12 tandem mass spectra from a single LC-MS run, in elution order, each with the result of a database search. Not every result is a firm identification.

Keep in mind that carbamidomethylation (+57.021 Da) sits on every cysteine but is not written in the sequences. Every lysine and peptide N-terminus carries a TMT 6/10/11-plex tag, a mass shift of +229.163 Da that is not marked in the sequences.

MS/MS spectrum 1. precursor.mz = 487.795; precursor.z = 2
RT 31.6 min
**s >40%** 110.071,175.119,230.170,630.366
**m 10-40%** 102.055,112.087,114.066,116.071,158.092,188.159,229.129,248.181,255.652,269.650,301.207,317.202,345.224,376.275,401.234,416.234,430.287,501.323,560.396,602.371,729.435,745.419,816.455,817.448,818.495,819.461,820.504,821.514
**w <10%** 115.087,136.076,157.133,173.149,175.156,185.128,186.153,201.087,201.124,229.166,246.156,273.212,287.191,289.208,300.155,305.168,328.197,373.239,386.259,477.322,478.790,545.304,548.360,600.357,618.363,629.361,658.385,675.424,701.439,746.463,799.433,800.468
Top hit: SLAEVAR (fairly high)
Intensity explained: 51%; Backbone bonds with an ion: 6 of 6
Ions assigned:
  175.119 y(1)
  246.156 y(2)
  345.224 y(3)
  545.304 y(5)
  658.385 y(6)
  317.202 b(1)
  430.287 b(2)
  501.323 b(3)
  630.366 b(4)
  729.435 b(5)
  800.468 b(6)
  158.092 y(1)-NH3
  229.129 y(2)-NH3
  328.197 y(3)-NH3
  289.208 a(1)
  602.371 a(4)
  701.439 a(5)
  478.790 prec-H2O++
  300.155 AEV internal
  102.055 immonium E
  112.087 immonium R-NH3
  230.170 cleaved tag

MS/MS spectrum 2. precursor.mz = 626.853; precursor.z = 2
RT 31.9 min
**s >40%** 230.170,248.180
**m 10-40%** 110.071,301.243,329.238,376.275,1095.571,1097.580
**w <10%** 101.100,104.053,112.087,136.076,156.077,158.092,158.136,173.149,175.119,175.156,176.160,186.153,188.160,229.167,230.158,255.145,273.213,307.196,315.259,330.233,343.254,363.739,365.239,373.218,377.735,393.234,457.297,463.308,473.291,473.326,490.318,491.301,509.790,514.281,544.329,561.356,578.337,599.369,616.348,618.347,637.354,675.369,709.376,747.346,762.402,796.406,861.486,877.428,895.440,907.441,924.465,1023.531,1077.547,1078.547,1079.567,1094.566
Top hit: VTNMSDK (very low); alternatively TVNMSDK (very low)
The order of two neighbouring residues is in doubt.
Ions assigned, assuming the first:
  376.275 y(1)
  491.301 y(2)
  578.337 y(3)
  709.376 y(4)
  924.465 y(6)
  329.238 b(1)
  544.329 b(3)
  675.369 b(4)
  762.402 b(5)
  877.428 b(6)
  473.291 y(2)-H2O
  907.441 y(6)-NH3
  301.243 a(1)
  104.053 immonium M
  230.170 cleaved tag

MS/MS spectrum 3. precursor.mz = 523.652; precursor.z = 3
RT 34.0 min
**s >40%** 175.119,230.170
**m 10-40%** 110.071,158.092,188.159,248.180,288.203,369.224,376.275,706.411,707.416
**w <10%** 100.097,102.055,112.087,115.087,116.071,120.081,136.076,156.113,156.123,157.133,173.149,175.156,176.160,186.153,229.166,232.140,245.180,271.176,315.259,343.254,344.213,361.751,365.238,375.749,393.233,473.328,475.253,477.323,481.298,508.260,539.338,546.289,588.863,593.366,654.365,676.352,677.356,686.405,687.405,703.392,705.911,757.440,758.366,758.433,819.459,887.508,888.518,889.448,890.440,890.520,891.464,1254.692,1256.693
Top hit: YKPNMTK (medium)
Ions assigned:
  376.275 y(1)
  477.323 y(2)
  819.459 y(5)
  588.863 y(6)++
  393.233 b(1)
  375.749 b(2)++
  481.298 b(4)++
  365.238 a(1)
  136.076 immonium Y
  230.170 cleaved tag

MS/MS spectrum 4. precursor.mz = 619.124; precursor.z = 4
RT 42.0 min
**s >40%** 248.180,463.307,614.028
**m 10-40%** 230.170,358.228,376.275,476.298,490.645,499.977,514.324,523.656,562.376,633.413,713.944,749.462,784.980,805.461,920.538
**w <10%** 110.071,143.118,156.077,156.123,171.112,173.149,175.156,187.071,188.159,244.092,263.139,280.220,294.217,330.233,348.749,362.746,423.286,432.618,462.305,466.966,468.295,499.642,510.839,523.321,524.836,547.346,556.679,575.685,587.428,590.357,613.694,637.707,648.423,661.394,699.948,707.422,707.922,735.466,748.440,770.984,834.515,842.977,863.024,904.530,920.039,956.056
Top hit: no reliable match

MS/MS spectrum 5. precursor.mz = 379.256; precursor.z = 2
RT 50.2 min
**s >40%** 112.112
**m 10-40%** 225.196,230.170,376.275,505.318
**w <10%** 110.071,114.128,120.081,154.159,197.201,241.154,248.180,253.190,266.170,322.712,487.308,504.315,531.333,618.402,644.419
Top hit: not identified

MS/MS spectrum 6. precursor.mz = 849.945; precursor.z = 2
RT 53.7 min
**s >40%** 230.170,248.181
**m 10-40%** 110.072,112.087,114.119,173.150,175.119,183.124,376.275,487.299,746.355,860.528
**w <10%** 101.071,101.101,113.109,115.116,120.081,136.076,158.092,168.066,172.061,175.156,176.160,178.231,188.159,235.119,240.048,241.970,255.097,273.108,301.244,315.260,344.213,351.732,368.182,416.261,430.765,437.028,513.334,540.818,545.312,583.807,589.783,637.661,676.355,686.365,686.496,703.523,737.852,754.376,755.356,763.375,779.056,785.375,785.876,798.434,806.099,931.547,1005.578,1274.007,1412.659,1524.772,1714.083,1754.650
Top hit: no peptide assigned

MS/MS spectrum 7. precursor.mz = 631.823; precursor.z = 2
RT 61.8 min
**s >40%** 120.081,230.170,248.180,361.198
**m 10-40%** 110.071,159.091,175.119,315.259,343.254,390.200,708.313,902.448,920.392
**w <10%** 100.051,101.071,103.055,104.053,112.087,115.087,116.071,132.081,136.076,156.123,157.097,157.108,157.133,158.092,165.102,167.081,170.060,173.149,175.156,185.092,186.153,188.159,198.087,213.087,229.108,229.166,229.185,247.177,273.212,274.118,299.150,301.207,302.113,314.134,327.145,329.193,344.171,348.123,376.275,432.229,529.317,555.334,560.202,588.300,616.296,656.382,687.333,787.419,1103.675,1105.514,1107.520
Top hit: unknown

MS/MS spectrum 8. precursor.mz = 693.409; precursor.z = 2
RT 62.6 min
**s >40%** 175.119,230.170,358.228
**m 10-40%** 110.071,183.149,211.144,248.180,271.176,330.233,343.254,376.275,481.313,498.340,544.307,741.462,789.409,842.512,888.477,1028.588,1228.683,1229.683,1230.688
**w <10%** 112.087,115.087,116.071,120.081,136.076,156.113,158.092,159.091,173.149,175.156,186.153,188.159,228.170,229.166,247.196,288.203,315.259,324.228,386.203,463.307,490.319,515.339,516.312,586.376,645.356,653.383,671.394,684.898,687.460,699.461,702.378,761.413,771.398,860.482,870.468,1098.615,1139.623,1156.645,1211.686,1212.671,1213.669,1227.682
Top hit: QLAEEAARLR (medium)
Ions assigned:
  175.119 y(1)
  288.203 y(2)
  515.339 y(4)
  586.376 y(5)
  1028.588 y(9)
  358.228 b(1)
  671.394 b(4)
  1098.615 b(8)
  1211.686 b(9)
  158.092 y(1)-NH3
  271.176 y(2)-NH3
  653.383 b(4)-H2O
  330.233 a(1)
  684.898 prec-NH3++
  112.087 immonium R-NH3
  230.170 cleaved tag

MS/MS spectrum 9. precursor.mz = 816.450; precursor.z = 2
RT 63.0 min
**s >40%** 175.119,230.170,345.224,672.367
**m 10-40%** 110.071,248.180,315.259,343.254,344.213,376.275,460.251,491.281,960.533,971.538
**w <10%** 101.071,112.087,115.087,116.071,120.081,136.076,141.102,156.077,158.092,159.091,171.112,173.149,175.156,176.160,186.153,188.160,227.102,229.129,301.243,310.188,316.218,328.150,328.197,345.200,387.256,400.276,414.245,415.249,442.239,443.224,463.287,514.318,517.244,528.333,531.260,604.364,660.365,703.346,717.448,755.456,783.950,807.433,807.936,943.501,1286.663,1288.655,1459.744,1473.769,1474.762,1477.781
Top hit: IGNLQTDLSDGLR with an M+1 precursor (fairly high)
Intensity explained: 47%; Backbone bonds with an ion: 8 of 12
Ions assigned:
  175.119 y(1)
  345.224 y(3)
  460.251 y(4)
  660.365 y(6)
  1288.655 y(12)
  343.254 b(1)
  400.276 b(2)
  514.318 b(3)
  755.456 b(5)
  971.538 b(7)
  158.092 y(1)-NH3
  328.197 y(3)-NH3
  442.239 y(4)-H2O
  443.224 y(4)-NH3
  315.259 a(1)
  807.433 prec-NH3++
  101.071 immonium Q
  112.087 immonium R-NH3
  230.170 cleaved tag
  807.936 prec-NH3++ M+1

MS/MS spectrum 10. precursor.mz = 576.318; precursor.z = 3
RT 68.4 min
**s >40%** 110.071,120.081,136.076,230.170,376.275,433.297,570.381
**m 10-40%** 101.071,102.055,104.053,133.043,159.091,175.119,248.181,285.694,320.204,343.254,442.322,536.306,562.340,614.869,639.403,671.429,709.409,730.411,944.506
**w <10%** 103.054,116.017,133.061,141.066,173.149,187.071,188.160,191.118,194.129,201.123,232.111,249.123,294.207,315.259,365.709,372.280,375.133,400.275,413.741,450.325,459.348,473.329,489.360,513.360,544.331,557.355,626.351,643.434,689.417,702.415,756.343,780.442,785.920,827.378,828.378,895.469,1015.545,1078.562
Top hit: GILGTYEDLCK (fairly high)
Intensity explained: 32%; Backbone bonds with an ion: 7 of 10
Ions assigned:
  376.275 y(1)
  536.306 y(2)
  400.275 b(2)
  513.360 b(3)
  570.381 b(4)
  671.429 b(5)
  1078.562 b(8)
  372.280 a(2)
  643.434 a(5)
  102.055 immonium E
  133.043 immonium C(cam)
  136.076 immonium Y
  230.170 cleaved tag
Probable co-eluting peptide: LVQCVDAFEGK, charge 3, m/z 575.32; its peaks: y(2) 433.297, b(2) 442.322, y(3) 562.340, y(4) 709.409, b(4) 730.411, y(5) 780.442, y(6) 895.469, b(6) 944.506, b(7) 1015.545

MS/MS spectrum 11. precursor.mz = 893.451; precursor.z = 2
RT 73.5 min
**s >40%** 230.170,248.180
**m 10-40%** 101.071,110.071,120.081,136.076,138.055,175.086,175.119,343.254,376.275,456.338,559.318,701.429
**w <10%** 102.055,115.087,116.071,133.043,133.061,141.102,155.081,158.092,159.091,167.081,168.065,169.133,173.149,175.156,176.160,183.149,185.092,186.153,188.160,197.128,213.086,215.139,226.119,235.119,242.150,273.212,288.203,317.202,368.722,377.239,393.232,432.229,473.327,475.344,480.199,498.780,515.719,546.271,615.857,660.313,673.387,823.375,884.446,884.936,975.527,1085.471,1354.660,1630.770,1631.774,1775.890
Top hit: no peptide assigned

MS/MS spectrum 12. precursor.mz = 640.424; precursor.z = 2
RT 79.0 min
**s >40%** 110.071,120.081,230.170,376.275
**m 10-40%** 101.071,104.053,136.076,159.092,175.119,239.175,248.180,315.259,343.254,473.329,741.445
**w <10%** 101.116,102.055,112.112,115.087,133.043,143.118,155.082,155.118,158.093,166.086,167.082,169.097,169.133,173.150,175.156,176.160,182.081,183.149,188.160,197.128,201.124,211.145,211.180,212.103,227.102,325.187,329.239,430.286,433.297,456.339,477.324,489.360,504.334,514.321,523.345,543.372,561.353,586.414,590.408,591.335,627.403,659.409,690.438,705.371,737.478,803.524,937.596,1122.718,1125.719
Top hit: LSLFLTK (medium)
Ions assigned:
  376.275 y(1)
  477.324 y(2)
  590.408 y(3)
  737.478 y(4)
  937.596 y(6)
  343.254 b(1)
  430.286 b(2)
  543.372 b(3)
  690.438 b(4)
  803.524 b(5)
  315.259 a(1)
  120.081 immonium F
  230.170 cleaved tag

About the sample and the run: In terms of species, the sample is from Oreochromis niloticus niloticus. Recorded for this sample: fraction: 10. Digestion: trypsin. Spectra were acquired by HCD fragmentation; the instrument was Q Exactive.